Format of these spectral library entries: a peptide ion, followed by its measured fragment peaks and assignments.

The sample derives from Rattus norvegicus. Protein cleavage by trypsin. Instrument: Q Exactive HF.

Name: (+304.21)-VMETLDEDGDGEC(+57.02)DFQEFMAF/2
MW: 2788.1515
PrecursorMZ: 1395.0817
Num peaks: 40
120.081 43 imm(F)
138.055 30
166.086 11 y1
203.085 12 internal MA
204.087 25
237.123 14 y2
251.121 22 internal FM-CO
258.108 41 internal QE
274.092 12
276.065 30 internal C(+57.02)D
276.134 15 internal FQ
277.119 20 internal EF
279.116 16 internal FM
376.288 12 a1
388.151 18
390.152 17
404.283 68 b1
405.177 29 internal FQE
423.133 15 internal C(+57.02)DF
462.128 10 internal DGEC(+57.02)
535.323 41 b2
551.192 17 internal C(+57.02)DFQ
634.177 10
664.366 74 b3
680.234 11
747.404 11 b4-H2O
765.414 66 b4
850.500 12 a5
878.497 92 b5
1122.568 69 b7
1237.595 100 b8
1294.616 29 b9
1391.634 16 b10-H2O
1409.643 84 b10
1466.666 25 b11
1577.695 14 b12-H2O
1595.707 70 b12
1852.752 16 b14-H2O
1870.761 24 b14
2273.933 22
Match confidence: confident

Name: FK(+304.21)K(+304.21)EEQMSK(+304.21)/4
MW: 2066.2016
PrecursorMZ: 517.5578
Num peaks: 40
110.071 23
120.081 70 imm(F)
165.102 9
194.648 23
230.170 18
240.098 8 internal EQ-H2O
241.082 9
258.107 8 internal EQ
305.215 77 cleaved tag
323.225 26
387.284 6
388.288 94
405.314 11
451.320 51 y1
461.304 27
538.352 100 y2
580.378 17 b2
669.393 48 y3
691.395 12 internal K(+304.21)EE
779.440 10 y4-H2O
780.425 14 y4-NH3
797.451 12 y4
856.554 7
865.611 14 internal K(+304.21)K(+304.21)
984.685 9 a3
985.600 9
994.654 9 internal K(+304.21)K(+304.21)E
1012.680 62 b3
1086.646 6
1113.727 9 a4
1114.644 14
1123.698 31 internal K(+304.21)K(+304.21)EE
1141.722 40 b4
1242.702 7
1242.770 14 a5
1251.753 9
1270.766 45 b5
1370.831 6 a6
1398.824 23 b6
1549.945 7
Match confidence: confident

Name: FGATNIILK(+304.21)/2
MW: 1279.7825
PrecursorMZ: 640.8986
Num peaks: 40
110.071 14
120.081 22 imm(F)
136.076 10
143.118 7
200.139 7 internal NI-CO
205.097 23 b2
216.098 18 internal TN
217.097 9
228.134 7 internal NI
230.170 12
276.134 12 b3
305.214 11 cleaved tag
329.182 9 internal TNI
359.172 10 b4-H2O
388.289 6
446.203 10
451.320 80 y1
456.188 13
457.240 8
474.198 12 b5-NH3
491.225 7 b5
559.287 14
564.404 99 y2
571.320 15
587.282 8 b6-NH3
604.309 10 b6
631.411 10
636.316 6
677.488 100 y3
741.426 13
765.359 6
790.572 18 y4
794.473 8
879.402 17
904.615 10 y5
1061.507 7
1119.708 7
1122.720 7
1125.728 6
1280.846 14
Match confidence: confident